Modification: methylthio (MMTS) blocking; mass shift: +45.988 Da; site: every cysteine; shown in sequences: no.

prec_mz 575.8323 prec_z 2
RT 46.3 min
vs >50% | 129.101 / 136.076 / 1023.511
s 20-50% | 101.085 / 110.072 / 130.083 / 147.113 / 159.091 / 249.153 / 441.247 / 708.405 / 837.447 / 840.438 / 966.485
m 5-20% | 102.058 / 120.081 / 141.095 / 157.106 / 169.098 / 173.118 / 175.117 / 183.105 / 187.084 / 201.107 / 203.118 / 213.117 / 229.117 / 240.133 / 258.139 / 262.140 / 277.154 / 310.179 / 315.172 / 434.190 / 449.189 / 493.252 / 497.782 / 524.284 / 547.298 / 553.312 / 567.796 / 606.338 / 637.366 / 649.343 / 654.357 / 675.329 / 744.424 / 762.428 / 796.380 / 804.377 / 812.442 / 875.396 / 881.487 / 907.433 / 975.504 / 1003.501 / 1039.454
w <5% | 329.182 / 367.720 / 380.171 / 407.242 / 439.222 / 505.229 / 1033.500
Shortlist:
- GVIHNQLLEK (0.99)
PTMs: none
Formula: C51H87N15O15
Precursor mass error: -0.5 ppm
Matched intensity: 26%
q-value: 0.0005
Organism: Gallus gallus
Measured neutral mass: 1149.650 Da
Assigned peaks:
m/z 110.072: H immonium
m/z 129.101: a2
m/z 147.113: y1
m/z 380.171: HNQ internal
m/z 407.242: b4
m/z 441.247: y7++
m/z 493.252: IHNQ internal
m/z 649.343: b6
m/z 744.424: y6
m/z 762.428: b7
m/z 881.487: y7
Further peaks fit a co-eluting peptide: YLAEVAAGDDK [z=2] - y2 262.140, b2 277.154, y4 434.190, y5 505.229, y7 675.329, y8 804.377

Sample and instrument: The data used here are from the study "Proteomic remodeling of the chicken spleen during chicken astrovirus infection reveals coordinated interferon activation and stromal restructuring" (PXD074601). Species: Gallus gallus. Sample conditions: strain: specific-pathogen-free White Leghorn; material: spleen; time: 4 days post-infection. The proteins had been digested by trypsin. The mass spectrometer was Q Exactive.